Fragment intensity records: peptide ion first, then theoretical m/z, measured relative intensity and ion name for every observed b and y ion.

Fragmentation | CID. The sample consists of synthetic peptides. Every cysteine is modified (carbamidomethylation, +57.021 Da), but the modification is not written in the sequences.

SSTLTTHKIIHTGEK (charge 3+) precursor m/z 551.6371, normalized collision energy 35
m_z:167.092, i:1, assignment:y3++
m_z:175.071, i:5, assignment:b2
m_z:217.616, i:1, assignment:y4++
m_z:276.119, i:3, assignment:b3
m_z:276.155, i:3, assignment:y2
m_z:286.145, i:2, assignment:y5++
m_z:333.177, i:6, assignment:y3
m_z:342.687, i:1, assignment:y6++
m_z:364.682, i:2, assignment:b7++
m_z:389.203, i:3, assignment:b4
m_z:399.229, i:6, assignment:y7++
m_z:434.225, i:6, assignment:y4
m_z:463.277, i:9, assignment:y8++
m_z:490.251, i:3, assignment:b5
m_z:531.806, i:10, assignment:y9++
m_z:571.283, i:11, assignment:y5
m_z:582.330, i:34, assignment:y10++
m_z:591.298, i:4, assignment:b6
m_z:610.343, i:5, assignment:b11++
m_z:632.854, i:55, assignment:y11++
m_z:660.867, i:4, assignment:b12++
m_z:684.367, i:18, assignment:y6
m_z:689.378, i:52, assignment:b13++
m_z:689.396, i:52, assignment:y12++
m_z:728.357, i:5, assignment:b7
m_z:739.920, i:100, assignment:y13++
m_z:753.899, i:18, assignment:b14++
m_z:783.436, i:14, assignment:y14++
m_z:797.452, i:7, assignment:y7
m_z:856.452, i:3, assignment:b8
m_z:925.547, i:2, assignment:y8
m_z:969.536, i:1, assignment:b9
m_z:1082.620, i:1, assignment:b10
m_z:1163.653, i:1, assignment:y10
m_z:1219.679, i:1, assignment:b11
m_z:1264.701, i:1, assignment:y11

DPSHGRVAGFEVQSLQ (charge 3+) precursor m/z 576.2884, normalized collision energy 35
m_z:213.087, i:1, assignment:b2
m_z:219.093, i:1, assignment:b4++
m_z:247.603, i:1, assignment:b5++
m_z:260.160, i:2, assignment:y2
m_z:300.119, i:1, assignment:b3
m_z:325.654, i:1, assignment:b6++
m_z:347.193, i:2, assignment:y3
m_z:375.188, i:1, assignment:b7++
m_z:410.707, i:1, assignment:b8++
m_z:437.178, i:1, assignment:b4
m_z:439.217, i:1, assignment:b9++
m_z:475.251, i:2, assignment:y4
m_z:512.752, i:4, assignment:b10++
m_z:574.320, i:1, assignment:y5
m_z:577.273, i:1, assignment:b11++
m_z:617.333, i:1, assignment:y11++
m_z:626.807, i:5, assignment:b12++
m_z:645.844, i:1, assignment:y12++
m_z:650.300, i:2, assignment:b6
m_z:690.836, i:14, assignment:b13++
m_z:703.362, i:1, assignment:y6
m_z:714.373, i:1, assignment:y13++
m_z:734.352, i:18, assignment:b14++
m_z:749.369, i:3, assignment:b7
m_z:757.889, i:1, assignment:y14++
m_z:790.894, i:100, assignment:b15++
m_z:806.416, i:1, assignment:y15++
m_z:820.406, i:1, assignment:b8
m_z:850.430, i:6, assignment:y7
m_z:877.427, i:1, assignment:b9
m_z:907.452, i:1, assignment:y8
m_z:978.489, i:1, assignment:y9
m_z:1024.496, i:1, assignment:b10
m_z:1077.557, i:1, assignment:y10
m_z:1153.538, i:1, assignment:b11
m_z:1252.607, i:1, assignment:b12
m_z:1290.680, i:1, assignment:y12

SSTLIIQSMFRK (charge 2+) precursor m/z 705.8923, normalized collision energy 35
m_z:276.119, i:4, assignment:b3
m_z:303.214, i:3, assignment:y2
m_z:389.203, i:16, assignment:b4
m_z:398.710, i:1, assignment:y6++
m_z:450.282, i:8, assignment:y3
m_z:455.252, i:4, assignment:y7++
m_z:502.287, i:18, assignment:b5
m_z:511.794, i:9, assignment:y8++
m_z:568.336, i:14, assignment:y9++
m_z:581.323, i:11, assignment:y4
m_z:615.371, i:9, assignment:b6
m_z:618.860, i:23, assignment:y10++
m_z:632.840, i:3, assignment:b11++
m_z:662.376, i:4, assignment:y11++
m_z:668.355, i:39, assignment:y5
m_z:743.430, i:2, assignment:b7
m_z:796.413, i:60, assignment:y6
m_z:830.462, i:2, assignment:b8
m_z:909.497, i:100, assignment:y7
m_z:961.502, i:1, assignment:b9
m_z:1022.582, i:36, assignment:y8
m_z:1108.571, i:1, assignment:b10
m_z:1135.666, i:6, assignment:y9
m_z:1236.713, i:2, assignment:y10
m_z:1264.672, i:9, assignment:b11
m_z:1323.745, i:1, assignment:y11

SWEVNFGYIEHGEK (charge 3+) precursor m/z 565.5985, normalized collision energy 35
m_z:167.092, i:1, assignment:y3++
m_z:235.622, i:1, assignment:y4++
m_z:274.119, i:100, assignment:b2
m_z:276.155, i:1, assignment:y2
m_z:300.143, i:1, assignment:y5++
m_z:333.177, i:2, assignment:y3
m_z:356.685, i:2, assignment:y6++
m_z:403.161, i:18, assignment:b3
m_z:438.217, i:3, assignment:y7++
m_z:466.727, i:5, assignment:y8++
m_z:470.236, i:4, assignment:y4
m_z:502.230, i:6, assignment:b4
m_z:597.283, i:26, assignment:y10++
m_z:599.278, i:6, assignment:y5
m_z:616.273, i:2, assignment:b5
m_z:646.817, i:83, assignment:y11++
m_z:681.809, i:1, assignment:b11++
m_z:763.341, i:2, assignment:b6
m_z:774.841, i:3, assignment:b13++
m_z:804.378, i:15, assignment:y13++
m_z:820.362, i:2, assignment:b7
m_z:875.426, i:3, assignment:y7
m_z:932.447, i:6, assignment:y8
m_z:983.426, i:1, assignment:b8
m_z:1079.516, i:2, assignment:y9
m_z:1096.510, i:1, assignment:b9
m_z:1193.559, i:1, assignment:y10
m_z:1225.552, i:1, assignment:b10
m_z:1419.633, i:1, assignment:b12
m_z:1421.670, i:1, assignment:y12

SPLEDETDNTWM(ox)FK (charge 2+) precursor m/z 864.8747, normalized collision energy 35
m_z:294.181, i:16, assignment:y2
m_z:298.176, i:14, assignment:b3
m_z:427.219, i:31, assignment:b4
m_z:441.217, i:34, assignment:y3
m_z:479.210, i:1, assignment:y7++
m_z:542.246, i:31, assignment:b5
m_z:594.255, i:1, assignment:y9++
m_z:627.296, i:47, assignment:y4
m_z:651.769, i:2, assignment:y10++
m_z:671.288, i:28, assignment:b6
m_z:716.290, i:2, assignment:y11++
m_z:728.344, i:35, assignment:y5
m_z:772.336, i:27, assignment:b7
m_z:772.832, i:27, assignment:y12++
m_z:821.359, i:34, assignment:y13++
m_z:842.387, i:62, assignment:y6
m_z:887.363, i:33, assignment:b8
m_z:957.413, i:58, assignment:y7
m_z:1001.406, i:11, assignment:b9
m_z:1058.461, i:87, assignment:y8
m_z:1102.453, i:20, assignment:b10
m_z:1187.504, i:48, assignment:y9
m_z:1288.533, i:12, assignment:b11
m_z:1302.531, i:100, assignment:y10
m_z:1431.573, i:47, assignment:y11
m_z:1435.568, i:14, assignment:b12
m_z:1544.657, i:13, assignment:y12
m_z:1582.637, i:7, assignment:b13

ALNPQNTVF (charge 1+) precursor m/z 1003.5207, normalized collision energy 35
m_z:299.171, i:1, assignment:b3
m_z:396.224, i:1, assignment:b4
m_z:480.245, i:1, assignment:y4
m_z:524.283, i:3, assignment:b5
m_z:608.304, i:1, assignment:y5
m_z:638.326, i:7, assignment:b6
m_z:705.357, i:52, assignment:y6
m_z:739.373, i:18, assignment:b7
m_z:819.400, i:17, assignment:y7
m_z:838.442, i:100, assignment:b8
m_z:932.484, i:1, assignment:y8

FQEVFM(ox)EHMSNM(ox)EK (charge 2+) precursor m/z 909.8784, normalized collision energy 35
m_z:276.134, i:16, assignment:b2
m_z:276.155, i:16, assignment:y2
m_z:405.177, i:30, assignment:b3
m_z:423.191, i:8, assignment:y3
m_z:446.686, i:1, assignment:y7++
m_z:504.245, i:20, assignment:b4
m_z:511.208, i:1, assignment:y8++
m_z:532.729, i:1, assignment:b8++
m_z:537.234, i:13, assignment:y4
m_z:584.725, i:3, assignment:y9++
m_z:598.249, i:1, assignment:b9++
m_z:624.266, i:47, assignment:y5
m_z:651.314, i:7, assignment:b5
m_z:658.259, i:10, assignment:y10++
m_z:698.787, i:3, assignment:b11++
m_z:707.794, i:41, assignment:y11++
m_z:755.306, i:43, assignment:y6
m_z:772.304, i:52, assignment:b12++
m_z:772.315, i:52, assignment:y12++
m_z:798.349, i:7, assignment:b6
m_z:836.826, i:14, assignment:b13++
m_z:892.365, i:100, assignment:y7
m_z:927.392, i:7, assignment:b7
m_z:1021.408, i:28, assignment:y8
m_z:1064.451, i:29, assignment:b8
m_z:1168.443, i:32, assignment:y9
m_z:1195.491, i:38, assignment:b9
m_z:1282.523, i:11, assignment:b10
m_z:1315.512, i:63, assignment:y10
m_z:1396.566, i:13, assignment:b11
m_z:1414.580, i:15, assignment:y11
m_z:1543.601, i:17, assignment:b12
m_z:1543.623, i:17, assignment:y12
m_z:1672.644, i:5, assignment:b13

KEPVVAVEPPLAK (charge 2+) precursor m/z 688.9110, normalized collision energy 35
m_z:218.150, i:2, assignment:y2
m_z:258.145, i:10, assignment:b2
m_z:331.234, i:1, assignment:y3
m_z:355.198, i:1, assignment:b3
m_z:362.224, i:1, assignment:b7++
m_z:377.229, i:1, assignment:y7++
m_z:428.287, i:6, assignment:y4
m_z:454.266, i:9, assignment:b4
m_z:462.282, i:3, assignment:y9++
m_z:511.816, i:1, assignment:y10++
m_z:525.340, i:87, assignment:y5
m_z:553.334, i:20, assignment:b5
m_z:560.342, i:54, assignment:y11++
m_z:580.340, i:1, assignment:b11++
m_z:615.858, i:2, assignment:b12++
m_z:624.372, i:20, assignment:b6
m_z:624.864, i:20, assignment:y12++
m_z:654.382, i:38, assignment:y6
m_z:723.440, i:16, assignment:b7
m_z:753.451, i:43, assignment:y7
m_z:824.488, i:75, assignment:y8
m_z:852.483, i:46, assignment:b8
m_z:923.556, i:46, assignment:y9
m_z:949.535, i:1, assignment:b9
m_z:1022.624, i:4, assignment:y10
m_z:1046.588, i:1, assignment:b10
m_z:1119.677, i:100, assignment:y11
m_z:1159.672, i:5, assignment:b11
m_z:1230.709, i:8, assignment:b12
m_z:1248.720, i:13, assignment:y12

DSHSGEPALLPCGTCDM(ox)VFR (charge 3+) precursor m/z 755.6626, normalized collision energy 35
m_z:322.187, i:2, assignment:y2
m_z:340.125, i:1, assignment:b3
m_z:342.163, i:1, assignment:y5++
m_z:355.641, i:1, assignment:b7++
m_z:391.159, i:1, assignment:b8++
m_z:421.256, i:1, assignment:y3
m_z:422.178, i:1, assignment:y6++
m_z:427.157, i:1, assignment:b4
m_z:447.701, i:7, assignment:b9++
m_z:472.702, i:1, assignment:y7++
m_z:484.179, i:1, assignment:b5
m_z:504.243, i:25, assignment:b10++
m_z:552.770, i:1, assignment:b11++
m_z:568.291, i:1, assignment:y4
m_z:581.228, i:1, assignment:y9++
m_z:613.221, i:2, assignment:b6
m_z:629.754, i:100, assignment:y10++
m_z:632.785, i:2, assignment:b12++
m_z:661.296, i:1, assignment:b13++
m_z:683.318, i:2, assignment:y5
m_z:686.296, i:12, assignment:y11++
m_z:710.274, i:1, assignment:b7
m_z:711.820, i:3, assignment:b14++
m_z:742.838, i:2, assignment:y12++
m_z:778.357, i:1, assignment:y13++
m_z:781.311, i:3, assignment:b8
m_z:791.835, i:2, assignment:b15++
m_z:826.883, i:3, assignment:y14++
m_z:843.349, i:2, assignment:y6
m_z:849.348, i:1, assignment:b16++
m_z:891.405, i:1, assignment:y15++
m_z:894.395, i:17, assignment:b9
m_z:922.866, i:2, assignment:b17++
m_z:944.396, i:1, assignment:y7
m_z:972.400, i:6, assignment:b18++
m_z:1001.418, i:2, assignment:y8
m_z:1007.479, i:48, assignment:b10
m_z:1075.477, i:1, assignment:y19++
m_z:1104.532, i:1, assignment:b11
m_z:1161.449, i:1, assignment:y9
m_z:1258.501, i:23, assignment:y10
m_z:1264.563, i:1, assignment:b12
m_z:1321.584, i:1, assignment:b13
m_z:1371.585, i:1, assignment:y11
m_z:1422.632, i:1, assignment:b14

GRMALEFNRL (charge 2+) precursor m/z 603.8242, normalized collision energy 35
m_z:214.130, i:16, assignment:b2
m_z:265.149, i:1, assignment:b5++
m_z:288.203, i:3, assignment:y2
m_z:345.170, i:6, assignment:b3
m_z:396.224, i:1, assignment:y6++
m_z:402.246, i:12, assignment:y3
m_z:403.205, i:2, assignment:b7++
m_z:416.207, i:9, assignment:b4
m_z:431.743, i:1, assignment:y7++
m_z:460.226, i:1, assignment:b8++
m_z:529.292, i:52, assignment:b5
m_z:538.277, i:62, assignment:b9++
m_z:549.314, i:90, assignment:y4
m_z:575.313, i:8, assignment:y9++
m_z:658.334, i:100, assignment:b6
m_z:678.357, i:45, assignment:y5
m_z:791.441, i:30, assignment:y6
m_z:805.403, i:21, assignment:b7
m_z:862.478, i:32, assignment:y7
m_z:919.445, i:18, assignment:b8
m_z:993.519, i:48, assignment:y8
m_z:1075.547, i:1, assignment:b9